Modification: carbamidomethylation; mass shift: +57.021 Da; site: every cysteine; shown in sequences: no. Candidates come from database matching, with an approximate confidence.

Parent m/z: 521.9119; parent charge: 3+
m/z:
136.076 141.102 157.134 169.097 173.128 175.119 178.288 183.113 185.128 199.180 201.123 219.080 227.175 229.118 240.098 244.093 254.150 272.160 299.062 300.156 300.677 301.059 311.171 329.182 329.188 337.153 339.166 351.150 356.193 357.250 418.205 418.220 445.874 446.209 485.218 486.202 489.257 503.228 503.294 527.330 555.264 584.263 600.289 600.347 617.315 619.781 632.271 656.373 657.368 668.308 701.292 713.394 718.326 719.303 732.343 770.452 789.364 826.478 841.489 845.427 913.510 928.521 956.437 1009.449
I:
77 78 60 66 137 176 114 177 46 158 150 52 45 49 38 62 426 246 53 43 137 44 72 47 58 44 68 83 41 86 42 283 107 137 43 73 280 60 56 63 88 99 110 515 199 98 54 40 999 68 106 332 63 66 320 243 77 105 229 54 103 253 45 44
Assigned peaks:
mz,ion
175.119,y1
418.220,y3
489.257,y4
617.315,y5
732.343,y6
845.427,y7
356.193,b3
503.228,b4
632.271,b5
719.303,b6
600.289,y5-NH3
240.098,b2-NH3
339.166,b3-NH3
485.218,b4-H2O
486.202,b4-NH3
701.292,b6-H2O
Proposed peptide: QQVM(ox)ESLDQAGWR
Assignment confidence: very strong
Close rivals: none close
Mods: oxidation on M4
Molecular formula: C65H102N20O23S
Precursor mass error: -0.6 ppm
Bonds covered: 9 of 12
Organism: Escherichia coli

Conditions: Species sampled: Escherichia coli. Sample conditions: run type: fraction series; strain: K12; material: affinity pull-down eluate from cell lysate; genotype: SPA-tagged rpoB; treatment: anti-FLAG pull-down, bait RpoB; extract: sulfo-SDA crosslinked tryptic peptides, peptide size exclusion fraction; fraction: SEC fraction 11. Enzyme: trypsin. The mass spectrometer used for acquisition was Orbitrap Fusion Lumos.